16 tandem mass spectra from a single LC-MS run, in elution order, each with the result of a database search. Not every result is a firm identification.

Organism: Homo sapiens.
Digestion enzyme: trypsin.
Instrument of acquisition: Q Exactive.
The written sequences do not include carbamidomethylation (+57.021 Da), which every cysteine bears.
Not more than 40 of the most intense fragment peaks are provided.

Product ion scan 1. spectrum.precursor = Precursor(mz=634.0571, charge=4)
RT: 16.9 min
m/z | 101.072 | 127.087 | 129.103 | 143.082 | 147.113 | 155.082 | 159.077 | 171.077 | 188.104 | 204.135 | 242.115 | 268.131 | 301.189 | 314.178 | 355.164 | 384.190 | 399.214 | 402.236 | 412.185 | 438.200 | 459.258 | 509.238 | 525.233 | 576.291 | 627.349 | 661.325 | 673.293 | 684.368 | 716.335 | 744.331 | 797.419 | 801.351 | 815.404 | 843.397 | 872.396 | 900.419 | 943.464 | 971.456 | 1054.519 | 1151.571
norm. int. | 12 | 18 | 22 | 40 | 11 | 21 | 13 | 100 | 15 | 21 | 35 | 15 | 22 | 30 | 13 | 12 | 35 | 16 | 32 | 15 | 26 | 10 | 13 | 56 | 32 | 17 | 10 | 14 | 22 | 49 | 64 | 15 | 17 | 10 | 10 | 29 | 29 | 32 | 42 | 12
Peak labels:
* 147.113 = y1 +K
* 204.135 = y2 +G
* 402.236 = y4 +PT
* 459.258 = y5 +G
* 627.349 = y7 +PA
* 314.178 = y7^2+
* 684.368 = y8 +G
* 797.419 = y9 +P(ox)
* 399.214 = y9^2+
* 1054.519 = y12 +P(ox)GS
* 1151.571 = y13 +P
* 576.291 = y13^2+
* 661.325 = y15^2+ +P(ox)G
* 673.293 = b7
* 744.331 = b8 +A
* 843.397 = b9 +V
* 900.419 = b10 +G
* 971.456 = b11 +A
* 129.103 = y1-18
* 716.335 = a8
* 815.404 = a9
* 943.464 = a11
* 127.087 = internal GP-28
* 143.082 = internal P(ox)G-28
* 155.082 = internal GP
* 159.077 = internal TG
* 171.077 = internal P(ox)G
* 242.115 = internal GAP(ox)
* 268.131 = internal P(ox)GP
* 355.164 = internal P(ox)GAP(ox)
* 412.185 = internal P(ox)GAP(ox)G
* 438.200 = internal P(ox)GPP(ox)G
* 509.238 = internal P(ox)GAP(ox)GP
* 525.233 = internal P(ox)GPP(ox)GS
Proposed peptide: GDRGETGAVGAP(ox)GAP(ox)GPP(ox)GSP(ox)GPAGPTGK (0.70)

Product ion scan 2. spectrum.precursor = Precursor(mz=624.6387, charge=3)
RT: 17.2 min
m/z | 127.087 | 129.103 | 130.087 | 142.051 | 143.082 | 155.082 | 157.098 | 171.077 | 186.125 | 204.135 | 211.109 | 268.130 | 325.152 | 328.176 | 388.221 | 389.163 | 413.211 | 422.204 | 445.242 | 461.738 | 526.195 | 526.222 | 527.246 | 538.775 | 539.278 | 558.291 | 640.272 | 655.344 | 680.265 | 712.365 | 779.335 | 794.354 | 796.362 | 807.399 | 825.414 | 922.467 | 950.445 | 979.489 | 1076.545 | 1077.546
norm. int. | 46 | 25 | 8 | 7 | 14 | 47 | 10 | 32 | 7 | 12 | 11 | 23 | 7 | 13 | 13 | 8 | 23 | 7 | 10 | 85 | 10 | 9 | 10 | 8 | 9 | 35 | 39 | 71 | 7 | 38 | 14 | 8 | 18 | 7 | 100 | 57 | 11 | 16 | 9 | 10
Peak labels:
* 204.135 = y2 +GK
* 388.221 = y4 +PS
* 445.242 = y5 +G
* 558.291 = y6 +P(ox)
* 655.344 = y7 +P
* 328.176 = y7^2+
* 712.365 = y8 +G
* 825.414 = y9 +P(ox)
* 413.211 = y9^2+
* 922.467 = y10 +P
* 461.738 = y10^2+
* 979.489 = y11 +G
* 1076.545 = y12 +P
* 538.775 = y12^2+
* 157.098 = b2 +VG
* 796.362 = b9
* 950.445 = b11 +PG
* 130.087 = y1-17
* 186.125 = y2-18
* 807.399 = y9-18
* 779.335 = b9-17
* 129.103 = a2
* 127.087 = internal GP-28
* 143.082 = internal P(ox)G-28
* 155.082 = internal GP
* 171.077 = internal P(ox)G
* 211.109 = internal PP(ox)
* 268.130 = internal GPP(ox)
* 325.152 = internal GPP(ox)G
* 422.204 = internal PGPP(ox)G
* 539.278 = y12^2+ iso1
* 1077.546 = y12 iso1
Proposed peptide: VGPP(ox)GSNGNPGPP(ox)GPP(ox)GPSGK (0.65)

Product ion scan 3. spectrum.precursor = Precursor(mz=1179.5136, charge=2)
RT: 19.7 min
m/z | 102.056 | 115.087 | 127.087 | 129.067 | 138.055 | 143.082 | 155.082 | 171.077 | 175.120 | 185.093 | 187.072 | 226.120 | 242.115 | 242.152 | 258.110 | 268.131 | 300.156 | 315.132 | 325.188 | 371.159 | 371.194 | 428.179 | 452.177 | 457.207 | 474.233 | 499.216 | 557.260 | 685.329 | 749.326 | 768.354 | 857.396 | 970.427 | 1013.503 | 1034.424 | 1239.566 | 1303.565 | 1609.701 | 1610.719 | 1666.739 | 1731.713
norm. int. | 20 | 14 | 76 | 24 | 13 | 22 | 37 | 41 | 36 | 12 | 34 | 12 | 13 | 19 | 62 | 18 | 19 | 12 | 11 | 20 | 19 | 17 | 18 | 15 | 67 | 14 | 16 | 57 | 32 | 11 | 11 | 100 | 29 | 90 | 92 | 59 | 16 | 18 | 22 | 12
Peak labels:
* 175.120 = y1 +R
* 474.233 = y4 +P(ox)GE
* 749.326 = y7 +AGM(ox)
* 1034.424 = y10 +P(ox)GD
* 1303.565 = y13 +P(ox)GV
* 129.067 = b2 +AG
* 258.110 = b3 +E
* 371.194 = b4 +L
* 557.260 = b6 +GE
* 1609.701 = b18
* 457.207 = y4-17
* 685.329 = y7-64
* 970.427 = y10-64
* 1239.566 = y13-64
* 1666.739 = y18-64
* 226.120 = internal AGP
* 242.115 = internal GPS
* 300.156 = internal GEL
* 315.132 = internal GEAG
* 371.159 = internal PSGE
* 102.056 = imm E
Proposed peptide: AGELGEAGPSGEP(ox)GVP(ox)GDAGM(ox)P(ox)GER (0.40)

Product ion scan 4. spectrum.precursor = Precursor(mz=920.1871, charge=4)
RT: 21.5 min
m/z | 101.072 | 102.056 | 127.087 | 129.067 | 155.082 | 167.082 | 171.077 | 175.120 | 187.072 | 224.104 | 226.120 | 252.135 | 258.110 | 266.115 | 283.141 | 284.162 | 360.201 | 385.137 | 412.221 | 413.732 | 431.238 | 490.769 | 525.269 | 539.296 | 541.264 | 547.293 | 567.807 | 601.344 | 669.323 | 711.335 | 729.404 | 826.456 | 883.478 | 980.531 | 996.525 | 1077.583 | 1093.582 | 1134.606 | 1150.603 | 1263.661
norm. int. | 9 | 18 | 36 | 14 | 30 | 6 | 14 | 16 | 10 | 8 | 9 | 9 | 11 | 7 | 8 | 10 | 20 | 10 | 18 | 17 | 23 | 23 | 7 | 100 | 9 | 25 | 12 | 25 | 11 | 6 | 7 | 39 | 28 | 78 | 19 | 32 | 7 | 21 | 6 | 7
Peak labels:
* 175.120 = y1 +R
* 360.201 = y3 +GQ
* 431.238 = y4 +A
* 601.344 = y6 +GL
* 729.404 = y7 +Q
* 826.456 = y8 +P
* 413.732 = y8^2+
* 883.478 = y9 +G
* 980.531 = y10 +P
* 490.769 = y10^2+
* 1077.583 = y11 +P
* 539.296 = y11^2+
* 1134.606 = y12 +G
* 567.807 = y12^2+
* 129.067 = b2 +AG
* 258.110 = b3 +E
* 541.264 = b6 +P(ox)GL
* 669.323 = b7 +Q
* 101.072 = a2
* 127.087 = internal GP-28
* 155.082 = internal GP
* 171.077 = internal P(ox)G
* 187.072 = internal GE
* 226.120 = internal PQ
* 252.135 = internal GPP
* 283.141 = internal QGP
* 284.162 = internal P(ox)GL
* 385.137 = internal PGDD
* 412.221 = internal P(ox)GLQ
* 525.269 = internal PP(ox)GEK
* 102.056 = imm E
Proposed peptide: AGEP(ox)GLQGPAGPP(ox)GEKGEPGDDGPSGAEGPPGPQGLAGQR (0.20); else AGEP(ox)GLQGPAGPPGEKGEP(ox)GDDGPSGAEGPPGPQGLAGQR (0.15)
Same sequence; the site is what is uncertain.

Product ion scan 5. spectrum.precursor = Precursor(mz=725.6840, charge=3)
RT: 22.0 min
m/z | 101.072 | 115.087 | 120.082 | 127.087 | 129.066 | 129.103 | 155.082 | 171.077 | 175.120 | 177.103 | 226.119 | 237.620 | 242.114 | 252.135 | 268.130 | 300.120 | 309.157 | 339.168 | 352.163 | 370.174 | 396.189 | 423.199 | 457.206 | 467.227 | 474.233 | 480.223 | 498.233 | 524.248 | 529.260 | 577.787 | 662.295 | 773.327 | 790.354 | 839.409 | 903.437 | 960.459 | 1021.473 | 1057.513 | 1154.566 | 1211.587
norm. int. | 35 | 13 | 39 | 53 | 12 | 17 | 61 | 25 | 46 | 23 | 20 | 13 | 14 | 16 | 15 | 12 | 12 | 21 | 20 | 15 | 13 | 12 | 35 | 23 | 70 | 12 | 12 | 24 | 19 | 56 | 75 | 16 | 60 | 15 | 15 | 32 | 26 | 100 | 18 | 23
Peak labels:
* 175.120 = y1 +R
* 474.233 = y4 +P(ox)GE
* 237.620 = y4^2+
* 662.295 = y6 +GM
* 790.354 = y7 +Q
* 903.437 = y8 +L
* 960.459 = y9 +G
* 1057.513 = y10 +P
* 529.260 = y10^2+
* 1154.566 = y11 +P
* 577.787 = y11^2+
* 1211.587 = y12 +G
* 839.409 = y17^2+
* 129.066 = b2 +GA
* 370.174 = b5 +SGP
* 498.233 = b7 +AG
* 1021.473 = b13
* 457.206 = y4-17
* 773.327 = y7-17
* 352.163 = b5-18
* 423.199 = b6-18
* 480.223 = b7-18
* 101.072 = a2
* 127.087 = internal GP-28
* 155.082 = internal GP
* 171.077 = internal P(ox)G
* 226.119 = internal GPA
* 242.114 = internal SGP
* 252.135 = internal GPP
* 268.130 = internal GPP(ox)
* 300.120 = internal P(ox)GE
* 309.157 = internal GPPG
* 339.168 = internal AGPP(ox)
* 467.227 = internal PP(ox)GAQ
* 524.248 = internal PP(ox)GAQG
Proposed peptide: GASGPAGPP(ox)GAQGPPGLQGMP(ox)GER (0.65)

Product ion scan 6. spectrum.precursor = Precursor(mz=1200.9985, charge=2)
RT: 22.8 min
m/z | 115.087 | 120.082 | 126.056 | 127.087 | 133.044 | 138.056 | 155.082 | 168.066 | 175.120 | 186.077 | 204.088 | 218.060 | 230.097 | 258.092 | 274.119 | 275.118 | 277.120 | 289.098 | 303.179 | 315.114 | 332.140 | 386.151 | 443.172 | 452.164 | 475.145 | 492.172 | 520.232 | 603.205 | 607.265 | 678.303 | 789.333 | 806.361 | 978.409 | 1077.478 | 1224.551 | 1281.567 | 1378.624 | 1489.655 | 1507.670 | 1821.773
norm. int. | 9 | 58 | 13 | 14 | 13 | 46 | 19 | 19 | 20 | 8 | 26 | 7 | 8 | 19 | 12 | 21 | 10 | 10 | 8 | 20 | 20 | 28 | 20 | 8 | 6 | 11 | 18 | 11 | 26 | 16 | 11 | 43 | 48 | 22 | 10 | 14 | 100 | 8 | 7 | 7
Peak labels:
* 175.120 = y1 +R
* 303.179 = y2 +Q
* 520.232 = y4 +GC
* 607.265 = y5 +S
* 678.303 = y6 +A
* 806.361 = y7 +Q
* 978.409 = y9 +GD
* 1077.478 = y10 +V
* 1224.551 = y11 +F
* 1281.567 = y12 +G
* 1378.624 = y13 +P
* 1507.670 = y14 +Q(deam)
* 1821.773 = y17 +GPC
* 789.333 = y7-17
* 1489.655 = y14-18
* 274.119 = b3-18
* 127.087 = internal GP-28
* 155.082 = internal GP
* 218.060 = internal CG
* 230.097 = internal PC-28
* 258.092 = internal PC
* 289.098 = internal QC
* 315.114 = internal CGP
* 443.172 = internal QCGP
* 475.145 = internal CGPC
* 120.082 = imm F
* 133.044 = imm C(cam)
Proposed peptide: GSFQCGPCQ(deam)PGFVGDQASGCQR (0.98)

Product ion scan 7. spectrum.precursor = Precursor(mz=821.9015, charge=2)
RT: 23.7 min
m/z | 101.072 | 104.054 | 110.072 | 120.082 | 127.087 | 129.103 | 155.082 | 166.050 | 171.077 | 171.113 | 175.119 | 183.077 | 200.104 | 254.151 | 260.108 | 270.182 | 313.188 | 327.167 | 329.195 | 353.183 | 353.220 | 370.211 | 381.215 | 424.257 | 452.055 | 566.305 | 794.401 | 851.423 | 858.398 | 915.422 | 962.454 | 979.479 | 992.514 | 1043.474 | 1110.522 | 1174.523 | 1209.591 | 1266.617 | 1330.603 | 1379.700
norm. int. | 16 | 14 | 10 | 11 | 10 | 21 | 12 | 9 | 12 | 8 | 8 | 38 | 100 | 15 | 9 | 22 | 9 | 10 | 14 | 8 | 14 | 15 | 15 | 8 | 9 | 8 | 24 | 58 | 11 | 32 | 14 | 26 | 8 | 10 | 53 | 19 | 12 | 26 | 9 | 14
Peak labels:
* 175.119 = y1 +R
* 329.195 = y3 +GP
* 858.398 = y8
* 915.422 = y9 +G
* 1043.474 = y10 +Q
* 1174.523 = y11 +M
* 1330.603 = y13 +GV
* 200.104 = b2 +AQ
* 313.188 = b3 +L
* 370.211 = b4 +G
* 794.401 = y8-64
* 851.423 = y9-64
* 979.479 = y10-64
* 1110.522 = y11-64
* 1209.591 = y12-64
* 1266.617 = y13-64
* 1379.700 = y14-64
* 183.077 = b2-17
* 353.183 = b4-17
* 270.182 = internal LGV
* 101.072 = imm Q
* 104.054 = imm M
Proposed peptide: AQLGVMQGPM(ox)GPMGPR (0.40); else AQLGVMQGP(ox)MGPMGPR (0.20); else AQLGVMQGPMGPM(ox)GPR (0.20); else AQLGVMQGPMGP(ox)MGPR (0.20)
Same sequence; the site is what is uncertain.

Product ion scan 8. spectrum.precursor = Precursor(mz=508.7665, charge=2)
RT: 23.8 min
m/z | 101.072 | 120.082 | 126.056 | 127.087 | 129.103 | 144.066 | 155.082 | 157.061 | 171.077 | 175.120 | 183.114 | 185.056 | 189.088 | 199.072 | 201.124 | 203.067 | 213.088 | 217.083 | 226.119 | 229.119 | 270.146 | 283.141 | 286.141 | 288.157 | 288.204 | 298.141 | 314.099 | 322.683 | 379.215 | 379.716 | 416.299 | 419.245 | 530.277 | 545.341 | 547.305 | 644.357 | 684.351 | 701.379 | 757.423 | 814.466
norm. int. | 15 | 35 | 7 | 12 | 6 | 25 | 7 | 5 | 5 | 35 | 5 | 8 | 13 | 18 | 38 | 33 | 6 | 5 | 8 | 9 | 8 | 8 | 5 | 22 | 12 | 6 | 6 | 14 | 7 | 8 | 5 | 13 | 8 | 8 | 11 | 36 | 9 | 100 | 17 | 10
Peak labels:
* 175.120 = y1 +R
* 288.204 = y2 +L
* 419.245 = y3 +M
* 547.305 = y4 +Q
* 644.357 = y5 +P
* 322.683 = y5^2+
* 701.379 = y6 +G
* 814.466 = y7 +L
* 203.067 = b2 +SD
* 530.277 = y4-17
* 684.351 = y6-17
* 185.056 = b2-18
* 298.141 = b3-18
* 288.157 = a3
* 127.087 = internal GP-28
* 155.082 = internal GP
* 201.124 = internal DL-28
* 226.119 = internal PQ
* 229.119 = internal DL
* 283.141 = internal GPQ
* 286.141 = internal DLG
* 101.072 = imm Q
Proposed peptide: SDLGPQMLR (0.99)

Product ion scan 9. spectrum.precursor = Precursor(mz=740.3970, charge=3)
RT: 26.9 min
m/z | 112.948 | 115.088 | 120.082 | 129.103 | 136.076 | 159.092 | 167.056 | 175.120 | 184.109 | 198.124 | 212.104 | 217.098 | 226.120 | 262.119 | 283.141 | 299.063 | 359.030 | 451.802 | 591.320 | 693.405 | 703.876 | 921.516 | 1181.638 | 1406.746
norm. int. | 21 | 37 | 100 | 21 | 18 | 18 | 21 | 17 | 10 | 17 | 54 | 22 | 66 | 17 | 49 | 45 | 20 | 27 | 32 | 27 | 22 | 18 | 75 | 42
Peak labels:
* 175.120 = y1 +R
* 693.405 = y5
* 921.516 = y7 +LN(deam)
* 1181.638 = y9 +PY
* 591.320 = y9^2+
* 1406.746 = y11 +PQ
* 703.876 = y11^2+
* 262.119 = b2 +FN
* 184.109 = internal NP-28
* 198.124 = internal PQ-28
* 212.104 = internal NP
* 226.120 = internal PQ
* 283.141 = internal PNA
* 120.082 = imm F
* 136.076 = imm Y
Proposed peptide: FNPNAIGVPQPYLN(deam)KLNYR (0.85)

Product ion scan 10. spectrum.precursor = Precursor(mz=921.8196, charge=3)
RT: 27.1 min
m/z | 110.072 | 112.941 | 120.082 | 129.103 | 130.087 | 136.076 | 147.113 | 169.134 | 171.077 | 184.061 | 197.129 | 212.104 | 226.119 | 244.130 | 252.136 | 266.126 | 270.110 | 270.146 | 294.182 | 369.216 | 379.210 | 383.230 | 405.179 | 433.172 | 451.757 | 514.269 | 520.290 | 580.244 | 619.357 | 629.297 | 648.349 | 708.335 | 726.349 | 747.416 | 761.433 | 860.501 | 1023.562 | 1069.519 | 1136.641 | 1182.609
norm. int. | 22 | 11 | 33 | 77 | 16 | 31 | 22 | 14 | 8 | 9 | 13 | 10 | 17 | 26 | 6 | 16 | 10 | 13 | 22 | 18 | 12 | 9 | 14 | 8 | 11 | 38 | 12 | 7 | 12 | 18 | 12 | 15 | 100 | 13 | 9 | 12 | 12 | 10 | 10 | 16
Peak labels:
* 147.113 = y1 +K
* 294.182 = y2 +F
* 514.269 = y4 +GY
* 629.297 = y5 +N(deam)
* 726.349 = y6 +P
* 1069.519 = y9 +ETI
* 1182.609 = y10 +I
* 197.129 = b2 +VP
* 369.216 = b4 +TA
* 619.357 = b6 +IH
* 747.416 = b7 +Q
* 860.501 = b8 +L
* 1023.562 = b9 +Y
* 1136.641 = b10 +L
* 129.103 = y1-18
* 130.087 = y1-17
* 169.134 = a2
* 244.130 = internal N(deam)K
* 252.136 = internal PTA-18
* 266.126 = internal HQ
* 270.110 = internal PN(deam)G
* 270.146 = internal PTA
* 379.210 = internal IHQ
* 383.230 = internal PTAI
* 433.172 = internal PN(deam)GY
* 520.290 = internal PTAIH
* 580.244 = internal PN(deam)GYF
* 648.349 = internal PTAIHQ
* 110.072 = imm H
* 120.082 = imm F
* 136.076 = imm Y
Proposed peptide: VPTAIHQLYLDSN(deam)KIETIPN(deam)GYFK (0.80); else VPTAIHQLYLDSNKIETIPN(deam)GYFK as its M+1 isotope (0.10)
Either deamidation, or the instrument picked a heavier isotope.

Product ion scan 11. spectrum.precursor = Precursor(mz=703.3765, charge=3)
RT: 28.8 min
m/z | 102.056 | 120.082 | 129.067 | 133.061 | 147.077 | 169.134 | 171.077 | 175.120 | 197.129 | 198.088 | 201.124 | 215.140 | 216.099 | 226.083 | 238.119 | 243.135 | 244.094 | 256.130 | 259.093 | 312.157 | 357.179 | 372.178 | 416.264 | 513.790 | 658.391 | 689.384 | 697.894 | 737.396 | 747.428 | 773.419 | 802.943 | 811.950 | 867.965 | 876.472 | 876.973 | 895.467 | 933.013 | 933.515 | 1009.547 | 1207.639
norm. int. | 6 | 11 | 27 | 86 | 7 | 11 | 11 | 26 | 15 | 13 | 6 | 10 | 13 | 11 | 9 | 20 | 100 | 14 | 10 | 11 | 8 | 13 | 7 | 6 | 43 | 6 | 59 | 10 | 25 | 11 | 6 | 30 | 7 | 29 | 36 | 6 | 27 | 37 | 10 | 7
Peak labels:
* 175.120 = y1 +R
* 416.264 = y3 +QL
* 658.391 = y5 +LE
* 773.419 = y6 +N(deam)
* 513.790 = y8^2+ +PR
* 697.894 = y12^2+
* 747.428 = y13^2+ +V
* 811.950 = y14^2+ +E
* 876.472 = y15^2+ +E
* 933.013 = y16^2+ +L
* 244.094 = b2 +N(deam)Q
* 357.179 = b3 +L
* 1009.547 = y8-17
* 689.384 = y12-17^2+
* 802.943 = y14-18^2+
* 867.965 = y15-17^2+
* 226.083 = b2-18
* 216.099 = a2
* 169.134 = internal VP-28
* 197.129 = internal VP
* 215.140 = internal LE-28
* 238.119 = internal PSA-18
* 243.135 = internal LE
* 256.130 = internal PSA
* 259.093 = internal EE
* 372.178 = internal LEE
* 102.056 = imm E
* 876.973 = y15^2+ iso1
* 933.515 = y16^2+ iso1
Proposed peptide: N(deam)QLEEVPSALPRN(deam)LEQLR (0.65); else NQ(deam)LEEVPSALPRN(deam)LEQLR (0.30)
Same sequence; the site is what is uncertain.

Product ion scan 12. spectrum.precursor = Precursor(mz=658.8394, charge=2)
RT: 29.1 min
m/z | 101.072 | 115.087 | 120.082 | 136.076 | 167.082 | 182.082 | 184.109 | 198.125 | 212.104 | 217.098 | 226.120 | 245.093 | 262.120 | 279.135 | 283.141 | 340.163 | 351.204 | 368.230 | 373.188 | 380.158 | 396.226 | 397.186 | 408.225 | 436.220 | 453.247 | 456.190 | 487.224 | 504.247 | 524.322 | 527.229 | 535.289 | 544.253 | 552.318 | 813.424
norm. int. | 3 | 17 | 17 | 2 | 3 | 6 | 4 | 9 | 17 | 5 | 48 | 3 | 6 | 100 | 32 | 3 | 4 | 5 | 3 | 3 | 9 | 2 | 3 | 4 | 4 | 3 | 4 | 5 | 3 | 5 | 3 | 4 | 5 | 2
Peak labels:
* 182.082 = y1 +Y
* 279.135 = y2 +P
* 504.247 = y4 +PQ
* 262.120 = b2 +FN
* 544.253 = b5 +PNA
* 813.424 = b8 +IGV
* 487.224 = y4-17
* 245.093 = b2-17
* 456.190 = b4-17
* 527.229 = b5-17
* 184.109 = internal NP-28
* 198.125 = internal PQ-28
* 212.104 = internal NP
* 226.120 = internal PQ
* 283.141 = internal PNA
* 396.226 = internal PNAI
* 397.186 = internal NPNA
* 453.247 = internal PNAIG
* 552.318 = internal PNAIGV
* 101.072 = imm Q
* 120.082 = imm F
* 136.076 = imm Y
Proposed peptide: FNPNAIGVPQPY (0.90)

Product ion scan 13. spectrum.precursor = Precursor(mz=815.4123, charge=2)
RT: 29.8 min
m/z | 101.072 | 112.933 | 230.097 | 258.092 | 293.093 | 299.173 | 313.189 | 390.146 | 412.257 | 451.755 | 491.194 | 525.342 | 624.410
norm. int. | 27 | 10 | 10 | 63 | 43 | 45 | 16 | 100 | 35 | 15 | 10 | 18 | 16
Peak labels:
* 293.093 = y2 +CN
* 390.146 = y3 +P
* 491.194 = y4 +T
* 299.173 = b3 +VAQ
* 412.257 = b4 +L
* 525.342 = b5 +I
* 624.410 = b6 +V
* 230.097 = internal PC-28
* 258.092 = internal PC
* 313.189 = internal AQL
* 101.072 = imm Q
Proposed peptide: VAQLIVIASDETPCN (0.99)

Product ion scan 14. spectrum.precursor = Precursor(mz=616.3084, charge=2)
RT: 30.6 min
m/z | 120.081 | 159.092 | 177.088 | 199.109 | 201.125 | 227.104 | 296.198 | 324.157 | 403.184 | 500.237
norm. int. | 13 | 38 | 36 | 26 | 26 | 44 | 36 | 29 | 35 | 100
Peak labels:
* 177.088 = y2 +SA
* 403.184 = y4 +PE
* 500.237 = y5 +P
* 201.125 = b2 +VT
* 296.198 = b3-18
* 199.109 = internal TP
* 227.104 = internal PE
* 324.157 = internal PPE
* 159.092 = imm W
Proposed peptide: VTIMWTPPESA (0.90)

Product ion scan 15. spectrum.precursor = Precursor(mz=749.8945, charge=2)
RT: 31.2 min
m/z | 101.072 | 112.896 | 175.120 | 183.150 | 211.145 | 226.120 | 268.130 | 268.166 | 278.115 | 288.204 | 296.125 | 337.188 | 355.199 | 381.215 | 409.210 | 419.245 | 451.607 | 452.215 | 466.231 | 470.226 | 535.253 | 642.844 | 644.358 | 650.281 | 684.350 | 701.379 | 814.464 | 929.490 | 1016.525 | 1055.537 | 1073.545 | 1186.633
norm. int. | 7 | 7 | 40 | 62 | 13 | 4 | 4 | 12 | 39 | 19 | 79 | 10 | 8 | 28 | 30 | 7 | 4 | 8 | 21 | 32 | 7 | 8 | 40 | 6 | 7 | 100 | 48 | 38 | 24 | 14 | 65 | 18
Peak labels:
* 175.120 = y1 +R
* 288.204 = y2 +L
* 419.245 = y3 +M
* 644.358 = y5 +PQ
* 701.379 = y6 +G
* 814.464 = y7 +L
* 929.490 = y8 +D
* 1016.525 = y9 +S
* 1073.545 = y10 +G
* 1186.633 = y11 +L
* 684.350 = y6-17
* 1055.537 = y10-18
* 296.125 = b3-17
* 409.210 = b4-17
* 466.231 = b5-17
* 101.072 = a1
* 183.150 = internal PL-28
* 211.145 = internal PL
* 226.120 = internal PQ
* 268.166 = internal PLG
* 355.199 = internal SPLG
* 470.226 = internal PLGSD
Proposed peptide: QSPLGSDLGPQMLR (0.99)

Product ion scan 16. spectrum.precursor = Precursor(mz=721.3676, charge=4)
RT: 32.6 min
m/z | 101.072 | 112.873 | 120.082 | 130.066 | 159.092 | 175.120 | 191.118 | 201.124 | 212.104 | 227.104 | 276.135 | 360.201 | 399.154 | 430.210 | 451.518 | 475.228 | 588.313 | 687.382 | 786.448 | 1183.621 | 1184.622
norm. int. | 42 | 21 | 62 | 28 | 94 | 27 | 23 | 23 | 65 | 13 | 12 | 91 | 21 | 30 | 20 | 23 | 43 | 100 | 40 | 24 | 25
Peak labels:
* 175.120 = y1 +R
* 360.201 = y3 +QG
* 475.228 = y4 +N(deam)
* 588.313 = y5 +L
* 687.382 = y6 +V
* 786.448 = y7 +V
* 1183.621 = y10 +PNW
* 430.210 = b4-18
* 191.118 = a2
* 201.124 = internal TV
* 212.104 = internal PN
* 227.104 = internal PE
* 276.135 = internal FQ
* 399.154 = internal DPEG
* 101.072 = imm Q
* 120.082 = imm F
* 159.092 = imm W
* 1184.622 = y10 iso1
Proposed peptide: AFQTVVLDPEGDAQIDPNWVVLN(deam)QGR (0.85)